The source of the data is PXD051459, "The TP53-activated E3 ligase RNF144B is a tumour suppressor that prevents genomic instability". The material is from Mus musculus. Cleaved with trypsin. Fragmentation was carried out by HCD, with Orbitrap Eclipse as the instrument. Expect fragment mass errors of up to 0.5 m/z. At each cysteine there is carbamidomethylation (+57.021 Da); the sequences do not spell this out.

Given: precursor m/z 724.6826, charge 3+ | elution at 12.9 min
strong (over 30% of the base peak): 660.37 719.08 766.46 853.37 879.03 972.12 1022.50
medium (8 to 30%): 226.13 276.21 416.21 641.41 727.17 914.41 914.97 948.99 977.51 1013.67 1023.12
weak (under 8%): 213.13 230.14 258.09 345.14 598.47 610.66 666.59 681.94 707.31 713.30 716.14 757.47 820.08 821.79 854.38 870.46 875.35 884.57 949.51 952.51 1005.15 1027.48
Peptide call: KTDAPQPDVKDEEGKEEEK
ID confidence: near certain
Calculated mass: 2171.0230 Da
Precursor error: +1.4 ppm
Neutral mass: 2171.026 Da
Fragment annotation:
| m/z | ion |
|---|---|
| 719.08 | parent-H2O+++ |
| 1022.50 | y18++ |
| 879.03 | y15++ |
| 660.37 | y11++ |
| 972.12 | y17++ |
| 853.37 | b8 |
| 766.46 | y13++ |
| 1013.67 | b18++ or y18-H2O++ |
| 914.41 | y16++ |
| 641.41 | b6 |
| 416.21 | b4 |
| 948.99 | b17++ |
| 727.17 | b13++ |
| 977.51 | y8 |
| 276.21 | y2 |
| 952.51 | b9 |
| 820.08 | b15++ |
| 757.47 | y13-H2O++ |
| 230.14 | b2 |
| 854.38 | b8 M+1 |
| 884.57 | b16++ |
| 213.13 | b2-NH3 |
| 258.09 | y2-H2O |
| 345.14 | b3 |
| 598.47 | b11++ |